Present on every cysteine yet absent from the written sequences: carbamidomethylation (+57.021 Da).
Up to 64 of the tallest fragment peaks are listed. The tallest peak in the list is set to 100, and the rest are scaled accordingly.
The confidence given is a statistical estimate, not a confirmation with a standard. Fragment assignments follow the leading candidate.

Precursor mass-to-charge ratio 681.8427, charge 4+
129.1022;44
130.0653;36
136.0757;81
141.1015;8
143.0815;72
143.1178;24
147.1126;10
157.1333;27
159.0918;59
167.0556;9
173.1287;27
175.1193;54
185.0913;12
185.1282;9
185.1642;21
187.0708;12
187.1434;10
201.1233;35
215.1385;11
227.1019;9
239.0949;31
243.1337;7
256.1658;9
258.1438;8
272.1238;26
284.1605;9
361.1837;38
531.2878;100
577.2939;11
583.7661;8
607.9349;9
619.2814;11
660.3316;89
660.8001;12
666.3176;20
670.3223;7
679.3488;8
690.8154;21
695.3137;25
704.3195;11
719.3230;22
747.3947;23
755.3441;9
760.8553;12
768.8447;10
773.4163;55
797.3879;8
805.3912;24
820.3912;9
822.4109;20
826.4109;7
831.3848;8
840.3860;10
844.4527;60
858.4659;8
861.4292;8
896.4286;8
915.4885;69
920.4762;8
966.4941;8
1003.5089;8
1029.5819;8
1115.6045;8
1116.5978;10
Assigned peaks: 175.1193 y1+; 361.1837 y3+; 531.2878 y5+; 660.3316 y6+; 773.4163 y7+; 844.4527 y8+; 915.4885 y9+; 1115.6045 y11+; 861.4292 y25+++; 143.0815 b2+; 272.1238 b3+; 822.4109 b8+; 690.8154 b13++; 719.3230 b14++; 805.3912 b8-NH3+; 157.1333 int. LA-CO; 173.1287 int. SL-CO; 185.1282 int. LA; 187.0708 int. AD; 201.1233 int. SL; 215.1385 int. LQ[+0.9840]-CO; 227.1019 int. EP; 243.1337 int. LQ[+0.9840]; 256.1658 int. LAA; 666.3176 int. PERPAD; 159.0918 Imm-W
Sequence: AAEPERPADEGWAGATSLAALQ[+0.9840]GLGER
Posterior probability: 99%
Alternative assignments: none in contention
Mods: deamidation on Q22; Elemental formula: C116H182N34O42; Calculated mass: 2723.3151 Da; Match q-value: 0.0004; Protein match: Filensin (BFSP1, Q12934); Taxon: Homo sapiens; Stretches of unproven order: P4-A8, D9-A13, A15-T16, S17-L18, G23-L24, G25-E26

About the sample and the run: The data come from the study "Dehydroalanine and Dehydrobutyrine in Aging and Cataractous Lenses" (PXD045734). Organism of origin: Homo sapiens. The sample: material: lens fiber cells; extract: urea-insoluble fraction; lens region: cortex. Digested with trypsin. Spectra were acquired by HCD fragmentation; the instrument was Q Exactive.